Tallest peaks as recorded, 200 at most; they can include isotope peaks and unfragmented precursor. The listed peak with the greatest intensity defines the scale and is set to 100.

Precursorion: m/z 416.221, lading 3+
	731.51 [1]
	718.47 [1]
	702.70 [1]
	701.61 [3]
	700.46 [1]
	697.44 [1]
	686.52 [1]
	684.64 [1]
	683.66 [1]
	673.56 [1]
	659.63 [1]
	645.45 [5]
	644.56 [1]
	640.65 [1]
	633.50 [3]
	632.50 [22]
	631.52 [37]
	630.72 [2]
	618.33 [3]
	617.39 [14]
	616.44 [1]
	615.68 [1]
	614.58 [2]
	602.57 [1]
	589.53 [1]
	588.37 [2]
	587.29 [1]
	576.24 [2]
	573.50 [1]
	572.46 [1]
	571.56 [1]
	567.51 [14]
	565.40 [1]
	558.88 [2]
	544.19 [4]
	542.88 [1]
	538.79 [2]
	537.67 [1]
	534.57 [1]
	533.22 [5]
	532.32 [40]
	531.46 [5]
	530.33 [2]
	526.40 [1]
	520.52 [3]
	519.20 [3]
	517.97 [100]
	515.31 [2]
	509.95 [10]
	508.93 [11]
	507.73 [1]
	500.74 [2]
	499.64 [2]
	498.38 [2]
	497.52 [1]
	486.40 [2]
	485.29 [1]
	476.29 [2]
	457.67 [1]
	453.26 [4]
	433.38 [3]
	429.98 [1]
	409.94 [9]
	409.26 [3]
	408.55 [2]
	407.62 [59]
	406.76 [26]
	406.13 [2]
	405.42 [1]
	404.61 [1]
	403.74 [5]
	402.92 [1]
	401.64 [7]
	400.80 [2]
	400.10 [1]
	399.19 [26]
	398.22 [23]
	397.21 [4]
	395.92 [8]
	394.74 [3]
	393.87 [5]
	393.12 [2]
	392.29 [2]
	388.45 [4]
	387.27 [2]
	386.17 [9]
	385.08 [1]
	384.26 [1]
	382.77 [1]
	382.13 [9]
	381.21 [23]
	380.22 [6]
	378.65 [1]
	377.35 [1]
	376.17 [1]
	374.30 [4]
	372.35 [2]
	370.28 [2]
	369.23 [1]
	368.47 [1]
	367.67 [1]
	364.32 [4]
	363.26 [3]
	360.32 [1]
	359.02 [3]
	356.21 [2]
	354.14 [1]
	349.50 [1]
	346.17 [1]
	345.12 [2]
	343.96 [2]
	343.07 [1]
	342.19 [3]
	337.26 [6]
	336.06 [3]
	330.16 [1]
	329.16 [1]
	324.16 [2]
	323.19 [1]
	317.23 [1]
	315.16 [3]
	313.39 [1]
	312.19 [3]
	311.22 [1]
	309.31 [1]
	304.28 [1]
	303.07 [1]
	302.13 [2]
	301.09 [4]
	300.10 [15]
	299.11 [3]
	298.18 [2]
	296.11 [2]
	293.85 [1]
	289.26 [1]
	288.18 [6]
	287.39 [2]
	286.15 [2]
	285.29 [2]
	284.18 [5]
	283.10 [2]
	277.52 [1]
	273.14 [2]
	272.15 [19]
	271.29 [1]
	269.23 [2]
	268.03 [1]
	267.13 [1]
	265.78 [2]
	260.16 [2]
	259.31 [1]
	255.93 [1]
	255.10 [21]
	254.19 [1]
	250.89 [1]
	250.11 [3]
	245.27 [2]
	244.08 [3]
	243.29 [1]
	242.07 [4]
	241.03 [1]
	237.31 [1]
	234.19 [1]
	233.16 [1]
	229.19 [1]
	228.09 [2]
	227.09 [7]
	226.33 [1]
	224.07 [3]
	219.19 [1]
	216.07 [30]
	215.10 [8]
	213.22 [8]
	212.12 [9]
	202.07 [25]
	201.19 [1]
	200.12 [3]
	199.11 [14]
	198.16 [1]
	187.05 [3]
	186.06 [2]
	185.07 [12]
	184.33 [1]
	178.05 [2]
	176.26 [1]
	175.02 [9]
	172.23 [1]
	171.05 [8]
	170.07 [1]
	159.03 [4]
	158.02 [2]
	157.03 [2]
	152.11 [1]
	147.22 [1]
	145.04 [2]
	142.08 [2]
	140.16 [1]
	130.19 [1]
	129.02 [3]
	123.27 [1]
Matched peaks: nothing assigned
Potential peptides: unknown

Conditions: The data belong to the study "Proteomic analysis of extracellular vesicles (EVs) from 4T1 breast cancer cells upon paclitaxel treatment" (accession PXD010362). The sample analysed here came from Mus musculus. Experimental condition: strain: 4T1; material: extracellular vesicles; treatment: paclitaxel; time: 72 h; medium: EV-depleted medium with 5% FBS. These spectra were measured on LTQ Orbitrap Elite. Fragment tolerance: 0.5 m/z.